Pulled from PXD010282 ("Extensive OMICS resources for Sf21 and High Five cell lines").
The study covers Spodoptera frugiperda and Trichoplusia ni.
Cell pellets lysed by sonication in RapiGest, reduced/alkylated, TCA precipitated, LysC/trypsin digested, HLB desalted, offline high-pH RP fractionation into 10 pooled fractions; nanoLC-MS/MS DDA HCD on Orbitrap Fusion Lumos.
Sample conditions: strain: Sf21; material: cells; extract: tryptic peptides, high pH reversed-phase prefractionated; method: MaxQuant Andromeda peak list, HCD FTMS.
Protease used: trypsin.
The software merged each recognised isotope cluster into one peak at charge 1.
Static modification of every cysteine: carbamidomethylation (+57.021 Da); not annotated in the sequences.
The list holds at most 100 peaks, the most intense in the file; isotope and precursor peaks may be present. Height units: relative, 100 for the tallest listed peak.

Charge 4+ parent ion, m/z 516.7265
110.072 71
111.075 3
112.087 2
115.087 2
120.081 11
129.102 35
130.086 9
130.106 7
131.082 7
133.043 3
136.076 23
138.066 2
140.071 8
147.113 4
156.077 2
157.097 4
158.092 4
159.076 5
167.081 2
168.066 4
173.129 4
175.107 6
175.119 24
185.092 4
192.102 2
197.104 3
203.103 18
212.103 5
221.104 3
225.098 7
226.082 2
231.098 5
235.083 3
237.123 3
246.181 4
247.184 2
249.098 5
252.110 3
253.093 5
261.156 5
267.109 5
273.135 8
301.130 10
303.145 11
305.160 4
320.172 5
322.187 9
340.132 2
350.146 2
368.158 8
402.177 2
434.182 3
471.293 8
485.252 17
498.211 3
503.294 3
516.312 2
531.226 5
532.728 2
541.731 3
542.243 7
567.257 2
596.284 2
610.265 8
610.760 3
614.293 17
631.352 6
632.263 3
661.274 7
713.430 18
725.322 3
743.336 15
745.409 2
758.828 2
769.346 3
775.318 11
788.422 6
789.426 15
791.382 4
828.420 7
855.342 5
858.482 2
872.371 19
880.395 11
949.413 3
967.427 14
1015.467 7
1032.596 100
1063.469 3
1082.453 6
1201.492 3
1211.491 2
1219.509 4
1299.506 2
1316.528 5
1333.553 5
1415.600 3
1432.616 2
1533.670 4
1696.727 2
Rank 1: TEHYTVNHDSHEEYFR, probability 0.99
Chemical formula: C90H122N26O31 | Precursor error: -0.0 ppm | Backbone bonds with an ion: 14 of 15 | Precursor neutral mass: 2062.877 Da | Stretches of unproven order: T1-E2
Interpreted peaks: 175.119 = y(1), 322.187 = y(2), 485.252 = y(3), 614.293 = y(4), 743.336 = y(5), 880.395 = y(6), 967.427 = y(7), 1082.453 = y(8), 541.731 = y(8)^2, 1219.509 = y(9), 610.265 = y(9)^2, 1333.553 = y(10), 1432.616 = y(11), 1533.670 = y(12), 1696.727 = y(13), 231.098 = b(2), 368.158 = b(3), 531.226 = b(4), 632.263 = b(5), 661.274 = b(11)^2, 158.092 = y(1)-17, 305.160 = y(2)-17, 596.284 = y(4)-18, 725.322 = y(5)-18, 949.413 = y(7)-18, 532.728 = y(8)-18^2, 1201.492 = y(9)-18, 1316.528 = y(10)-17, 1415.600 = y(11)-17, 758.828 = y(12)-17^2, 350.146 = b(3)-18, 203.103 = a(2), 197.104 = int(SH-28), 225.098 = int(SH), 249.098 = int(EH-18), 252.110 = int(NH), 253.093 = int(HD), 267.109 = int(EH), 273.135 = int(HY-28), 301.130 = int(HY), 402.177 = int(HYT), 110.072 = H immonium, 112.087 = R-17 immonium, 120.081 = F immonium, 136.076 = Y immonium, 111.075 = H immonium 13C